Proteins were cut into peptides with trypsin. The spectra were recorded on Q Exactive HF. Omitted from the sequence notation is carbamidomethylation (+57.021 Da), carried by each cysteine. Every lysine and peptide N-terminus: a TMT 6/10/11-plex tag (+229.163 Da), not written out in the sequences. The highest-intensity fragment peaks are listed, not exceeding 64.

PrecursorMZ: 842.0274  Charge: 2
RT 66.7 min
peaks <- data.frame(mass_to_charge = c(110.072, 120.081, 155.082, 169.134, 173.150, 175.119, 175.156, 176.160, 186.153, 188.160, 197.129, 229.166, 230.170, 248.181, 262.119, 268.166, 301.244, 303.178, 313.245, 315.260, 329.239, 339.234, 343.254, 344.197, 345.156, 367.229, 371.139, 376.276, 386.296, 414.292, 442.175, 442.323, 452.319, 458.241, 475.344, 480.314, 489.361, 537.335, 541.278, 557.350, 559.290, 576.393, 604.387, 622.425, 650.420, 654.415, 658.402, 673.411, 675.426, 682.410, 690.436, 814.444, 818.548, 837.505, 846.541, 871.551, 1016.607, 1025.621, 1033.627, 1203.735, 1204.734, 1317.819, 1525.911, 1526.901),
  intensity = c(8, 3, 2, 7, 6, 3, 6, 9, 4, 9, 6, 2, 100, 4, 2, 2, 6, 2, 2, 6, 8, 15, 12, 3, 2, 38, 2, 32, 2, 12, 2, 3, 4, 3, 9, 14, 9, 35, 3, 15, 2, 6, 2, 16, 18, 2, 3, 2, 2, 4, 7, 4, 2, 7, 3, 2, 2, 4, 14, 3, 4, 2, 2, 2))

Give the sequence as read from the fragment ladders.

The precursor at m/z 842.0274 with charge 2+ has a neutral mass of 1682.040 Da.

The y ions, taken from the C-terminus, build up from water plus a proton (19.018):
y1 376.276: +357.258 = K(+229.16)
y2 475.344: +99.068 = V
y3 576.393: +101.049 = T
y4 690.436: +114.043 = N
y5 837.505: +147.069 = F
y7 1033.627: +196.122 = a mass that would fit P + V
y9 1203.735: +170.108 = a mass that would fit A + V, or G + L/I
Remainder from the last y ion to MH+: 479.31 = a mass that would fit H + L/I, after taking off the terminal +229.16

b ladder (N-terminus first), start = proton (1.007):
b1 367.229: +366.222 = H with the terminal +229.16
b2 480.314: +113.085 = L/I
b3 537.335: +57.021 = G
b4 650.420: +113.085 = L/I
b6 846.541: +196.121 = a mass that would fit P + V

These singly charged ions give only part of the sequence: HLGL[196.121]FNTVK. I and L are not distinguished.

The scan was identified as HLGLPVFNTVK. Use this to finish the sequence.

The gap of 196.121 is PV, calculated 196.121.
Whole peptide: calculated 1682.029 Da, measured 1682.040.

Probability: 99%
Peak annotations: 230.170 whole tag, 367.229 b1+, 537.335 b3+, 376.276 y1+, 650.420 b4+, 622.425 a4+, 339.234 a1+, 1033.627 y7+, 480.314 b2+, 475.344 y2+, 110.072 immonium H, 837.505 y5+, 690.436 y4+, 169.134 int PV-CO, 576.393 y3+, 197.129 int PV, 452.319 a2+, 1204.734 y9+ isotope, 120.081 immonium F, 846.541 b6+, 1203.735 y9+, 344.197 int PVF, 458.241 int PVFN, 1016.607 y7-NH3+, 673.411 y4-NH3+, 268.166 int GLP, 559.290 int PVFNT, 262.119 int FN, 818.548 a6+
Probably mixed in: VLDTPGPVADLK [z=2] - 442.323 b2+, 489.361 y2+, 557.350 b3+, 604.387 y3+, 658.402 b4+, 675.426 y4+, 871.551 y6+, 1025.621 y8+